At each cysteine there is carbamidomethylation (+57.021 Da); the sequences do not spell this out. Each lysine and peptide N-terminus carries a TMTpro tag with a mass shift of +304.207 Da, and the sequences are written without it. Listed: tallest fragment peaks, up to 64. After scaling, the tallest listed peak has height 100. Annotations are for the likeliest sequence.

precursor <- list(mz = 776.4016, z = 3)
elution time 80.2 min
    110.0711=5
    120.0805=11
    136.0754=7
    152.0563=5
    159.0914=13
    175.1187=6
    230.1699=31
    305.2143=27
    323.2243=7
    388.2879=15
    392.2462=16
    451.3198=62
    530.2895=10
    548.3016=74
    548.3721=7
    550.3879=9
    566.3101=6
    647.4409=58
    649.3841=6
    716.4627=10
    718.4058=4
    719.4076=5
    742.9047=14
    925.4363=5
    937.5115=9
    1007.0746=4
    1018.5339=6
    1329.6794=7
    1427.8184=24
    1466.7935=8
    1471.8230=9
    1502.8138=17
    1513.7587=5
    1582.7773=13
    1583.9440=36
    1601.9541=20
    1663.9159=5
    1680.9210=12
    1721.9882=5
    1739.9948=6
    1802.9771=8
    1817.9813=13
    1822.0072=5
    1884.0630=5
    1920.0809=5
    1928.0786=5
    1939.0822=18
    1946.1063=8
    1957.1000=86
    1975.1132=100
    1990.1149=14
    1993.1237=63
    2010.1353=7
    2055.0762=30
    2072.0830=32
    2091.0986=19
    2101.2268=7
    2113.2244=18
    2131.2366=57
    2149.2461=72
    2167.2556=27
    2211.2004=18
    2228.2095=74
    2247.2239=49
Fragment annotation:
451.3198 → y1
550.3879 → y2
647.4409 → y3
392.2462 → b1
1513.7587 → b11
716.4627 → y4-H3PO4
1583.9440 → y12-H3PO4
1663.9159 → y12-H2O
548.3016 → b3-H3PO4
925.4363 → b6-H2O
1582.7773 → b12-H3PO4
305.2143 → whole tag
Proposed peptides:
1) SSS(ph)PVTELTARS(ph)PVK, 50%
2) SSSPVT(ph)ELTARS(ph)PVK, 20%
3) SS(ph)SPVTELTARS(ph)PVK, 5%
4) SSS(ph)PVT(ph)ELTARSPVK, 5%
5) another sequence or form, 20%
Too few site-determining ions to place the modification firmly.
Source protein: Serine/arginine repetitive matrix protein 2 (Srrm2, Q8BTI8) | Position in protein: 1066-1080 | Species: Mus musculus | Observed mass: 2326.183 Da

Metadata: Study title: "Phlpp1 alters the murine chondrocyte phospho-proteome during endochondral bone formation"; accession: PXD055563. Derived from Mus musculus. Enzyme: trypsin. Instrument = Orbitrap Fusion Lumos.